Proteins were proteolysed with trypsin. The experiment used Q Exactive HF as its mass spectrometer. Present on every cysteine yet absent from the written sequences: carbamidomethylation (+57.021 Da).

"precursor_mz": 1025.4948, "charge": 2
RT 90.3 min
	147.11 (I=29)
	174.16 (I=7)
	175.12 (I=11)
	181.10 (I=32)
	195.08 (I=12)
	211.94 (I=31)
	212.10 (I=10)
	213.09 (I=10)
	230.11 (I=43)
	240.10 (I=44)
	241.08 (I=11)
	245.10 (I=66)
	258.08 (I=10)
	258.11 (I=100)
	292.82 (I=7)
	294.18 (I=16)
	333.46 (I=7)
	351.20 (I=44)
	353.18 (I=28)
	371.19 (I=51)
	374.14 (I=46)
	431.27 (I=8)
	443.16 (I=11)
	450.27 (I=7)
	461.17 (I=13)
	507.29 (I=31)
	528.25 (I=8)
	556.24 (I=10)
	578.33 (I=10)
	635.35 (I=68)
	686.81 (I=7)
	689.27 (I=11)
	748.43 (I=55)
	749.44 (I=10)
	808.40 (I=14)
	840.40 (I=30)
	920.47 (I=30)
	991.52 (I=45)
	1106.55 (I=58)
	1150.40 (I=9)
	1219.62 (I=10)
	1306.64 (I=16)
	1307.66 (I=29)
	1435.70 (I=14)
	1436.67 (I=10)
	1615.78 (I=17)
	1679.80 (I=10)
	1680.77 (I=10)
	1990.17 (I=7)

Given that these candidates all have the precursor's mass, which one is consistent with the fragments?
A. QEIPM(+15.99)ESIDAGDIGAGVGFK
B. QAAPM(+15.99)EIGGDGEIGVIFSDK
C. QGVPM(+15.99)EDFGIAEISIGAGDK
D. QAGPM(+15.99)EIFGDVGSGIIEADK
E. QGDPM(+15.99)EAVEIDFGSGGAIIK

A - QEIPM(+15.99)ESIDAGDIGAGVGFK. b and y ion matches: 18 for A, 1 for B, 1 for C, 2 for D and 1 for E.

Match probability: 99%
Peak labels: 147.11: y1 | 294.18: y2 | 351.20: y3 | 450.27: y4 | 507.29: y5 | 578.33: y6 | 635.35: y7 | 748.43: y8 | 920.47: y10 | 991.52: y11 | 1106.55: y12 | 1219.62: y13 | 1306.64: y14 | 1435.70: y15 | 1679.80: y17 | 840.40: y17 2+ | 258.11: b2 | 371.19: b3 | 1615.78: y17-CH4SO | 808.40: y17-CH4SO 2+ | 240.10: b2-H2O | 241.08: b2-NH3 | 353.18: b3-H2O | 230.11: a2 | 245.10: internal-PM(+15.99) | 374.14: internal-PM(+15.99)E | 461.17: internal-PM(+15.99)ES | 689.27: internal-PM(+15.99)ESID | 749.44: y8 M+1